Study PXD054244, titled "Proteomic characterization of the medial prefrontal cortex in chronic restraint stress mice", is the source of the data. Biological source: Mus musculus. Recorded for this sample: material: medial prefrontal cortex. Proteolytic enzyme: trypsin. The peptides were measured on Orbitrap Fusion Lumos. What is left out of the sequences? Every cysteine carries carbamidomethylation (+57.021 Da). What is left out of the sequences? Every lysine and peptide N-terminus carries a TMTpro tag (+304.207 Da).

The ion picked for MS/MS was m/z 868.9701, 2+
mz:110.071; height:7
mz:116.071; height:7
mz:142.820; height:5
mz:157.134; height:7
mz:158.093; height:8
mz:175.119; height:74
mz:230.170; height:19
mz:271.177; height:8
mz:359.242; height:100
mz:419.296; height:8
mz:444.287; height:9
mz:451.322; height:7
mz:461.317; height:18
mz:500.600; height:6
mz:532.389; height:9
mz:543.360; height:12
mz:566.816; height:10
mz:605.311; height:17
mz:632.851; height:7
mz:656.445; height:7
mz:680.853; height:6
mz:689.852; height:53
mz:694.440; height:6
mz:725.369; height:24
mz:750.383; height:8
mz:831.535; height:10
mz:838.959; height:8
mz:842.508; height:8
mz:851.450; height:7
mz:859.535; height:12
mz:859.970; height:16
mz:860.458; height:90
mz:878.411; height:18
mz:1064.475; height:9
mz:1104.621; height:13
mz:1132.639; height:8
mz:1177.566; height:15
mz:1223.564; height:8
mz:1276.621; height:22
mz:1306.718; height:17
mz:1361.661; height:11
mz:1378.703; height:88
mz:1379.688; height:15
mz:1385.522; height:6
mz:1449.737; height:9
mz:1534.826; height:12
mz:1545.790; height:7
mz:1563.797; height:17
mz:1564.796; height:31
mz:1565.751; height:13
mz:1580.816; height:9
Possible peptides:
  RVLGESGEMDALR, probability 99%
Modifications: only the fixed ones
Elemental formula: C66[13C]7H126N20[15N]2O24S
Calculated monoisotopic mass: 1735.9212 Da
Precursor mass error: +2.6 ppm
Intensity explained: 73%
Bonds covered: 8 of 12
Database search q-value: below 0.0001
Precursor neutral mass: 1735.926 Da
Order not fixed by the main ion series: G4-E5, S6-E8, M9-D10
Matched peaks: 359.242 = y3, 860.458 = prec-17^2, 1378.703 = b10, 175.119 = y1, 689.852 = b10^2, 725.369 = b11^2, 1276.621 = y12, 461.317 = b1, 878.411 = y8, 605.311 = y5, 859.970 = prec-18^2, 1177.566 = y11, 859.535 = b5, 543.360 = b2-17, 1361.661 = b10-17, 566.816 = b8^2, 831.535 = a5, 1064.475 = y10, 1449.737 = b11, 532.389 = a2, 842.508 = b5-17, 1132.639 = b8, 158.093 = y1-17, 271.177 = y2-17, 656.445 = b3-17, 1545.790 = b12-17, 680.853 = b10-18^2